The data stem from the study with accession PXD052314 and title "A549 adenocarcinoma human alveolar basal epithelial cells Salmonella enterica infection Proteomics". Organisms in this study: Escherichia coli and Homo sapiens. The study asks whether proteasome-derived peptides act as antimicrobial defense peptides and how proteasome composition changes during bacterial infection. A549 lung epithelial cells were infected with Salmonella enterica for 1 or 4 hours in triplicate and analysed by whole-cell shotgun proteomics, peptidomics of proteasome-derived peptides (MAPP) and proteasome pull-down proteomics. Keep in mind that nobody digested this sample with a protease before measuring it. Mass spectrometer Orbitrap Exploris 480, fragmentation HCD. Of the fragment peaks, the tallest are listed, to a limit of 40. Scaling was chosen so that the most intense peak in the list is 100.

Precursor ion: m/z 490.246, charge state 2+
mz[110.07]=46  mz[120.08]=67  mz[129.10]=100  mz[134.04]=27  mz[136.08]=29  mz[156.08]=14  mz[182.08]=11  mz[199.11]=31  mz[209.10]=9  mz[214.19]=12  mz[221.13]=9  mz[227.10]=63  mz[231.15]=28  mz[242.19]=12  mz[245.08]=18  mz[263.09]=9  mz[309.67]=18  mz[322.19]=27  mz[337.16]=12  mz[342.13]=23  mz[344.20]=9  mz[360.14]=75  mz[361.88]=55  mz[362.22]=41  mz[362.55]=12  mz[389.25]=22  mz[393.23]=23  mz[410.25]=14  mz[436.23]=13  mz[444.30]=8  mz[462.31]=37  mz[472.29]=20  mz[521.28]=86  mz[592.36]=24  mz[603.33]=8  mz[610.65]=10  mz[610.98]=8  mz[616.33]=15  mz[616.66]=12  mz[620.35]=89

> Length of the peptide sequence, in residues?
It has 9 residues.

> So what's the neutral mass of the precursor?
By the relation M = (m/z − 1.00728) × 2, M is 978.477 Da.

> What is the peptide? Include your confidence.
AIHAQVPED
Confidence: 0.99
Other contenders: none

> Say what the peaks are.
110.07 immonium H; 134.04 y1; 245.08 y2-18; 263.09 y2; 322.19 b3; 337.16 int. HAQ; 342.13 y3-18; 360.14 y3; 393.23 b4; 436.23 int. HAQV; 521.28 b5; 592.36 a6; 603.33 b6-17; 620.35 b6

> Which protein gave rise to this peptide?
Ribonuclease H2 subunit C (RNASEH2C, Q8TDP1, Homo sapiens), residues 156 to 164.